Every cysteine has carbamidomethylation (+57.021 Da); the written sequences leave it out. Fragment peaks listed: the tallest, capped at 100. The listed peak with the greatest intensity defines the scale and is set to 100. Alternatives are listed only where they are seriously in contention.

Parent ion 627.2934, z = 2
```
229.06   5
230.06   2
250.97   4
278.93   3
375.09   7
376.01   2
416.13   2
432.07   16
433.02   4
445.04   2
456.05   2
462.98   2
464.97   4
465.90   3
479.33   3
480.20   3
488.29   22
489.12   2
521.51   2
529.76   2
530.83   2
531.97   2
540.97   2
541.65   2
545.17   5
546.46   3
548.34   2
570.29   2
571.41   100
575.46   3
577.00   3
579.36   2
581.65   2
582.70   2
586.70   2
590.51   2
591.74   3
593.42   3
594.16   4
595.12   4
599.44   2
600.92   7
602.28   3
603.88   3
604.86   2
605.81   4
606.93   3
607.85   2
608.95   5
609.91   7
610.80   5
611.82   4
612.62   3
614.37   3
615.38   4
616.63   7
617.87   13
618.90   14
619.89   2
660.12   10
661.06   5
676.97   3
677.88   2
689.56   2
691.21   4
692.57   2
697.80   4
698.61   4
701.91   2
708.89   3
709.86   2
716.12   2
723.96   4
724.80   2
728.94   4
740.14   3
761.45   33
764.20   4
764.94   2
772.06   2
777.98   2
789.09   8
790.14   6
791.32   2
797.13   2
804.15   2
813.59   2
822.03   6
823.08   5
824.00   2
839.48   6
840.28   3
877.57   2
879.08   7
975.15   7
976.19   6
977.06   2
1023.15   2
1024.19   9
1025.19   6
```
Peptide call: DYWEDIGSLR
Posterior probability: 99%
Alternatives: none close
Modifications: none | Chemical formula: C56H80N14O19 | Monoisotopic mass: 1252.5724 Da | Matched intensity: 25% | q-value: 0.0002 | Order not fixed by the main ion series: D1-Y2, S8-R10
Explained peaks:
- b_2+, 278.93
- y_3+, 375.09
- y_3+ iso1, 376.01
- y_4+, 432.07
- y_4+ iso1, 433.02
- b_3+, 464.97
- y_8++, 488.29
- y_5+, 545.17
- parent-H2O++, 617.87
- parent-NH3++, 618.90
- y_6+, 660.12
- y_6+ iso1, 661.06
- b_5+, 708.89
- y_7+, 789.09
- b_6-H2O+, 804.15
- b_6+, 822.03
- b_7+, 879.08

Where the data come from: The proteins were cleaved with trypsin. The spectra were recorded with CID fragmentation. MS2 resolution: low (0.5 m/z tolerance).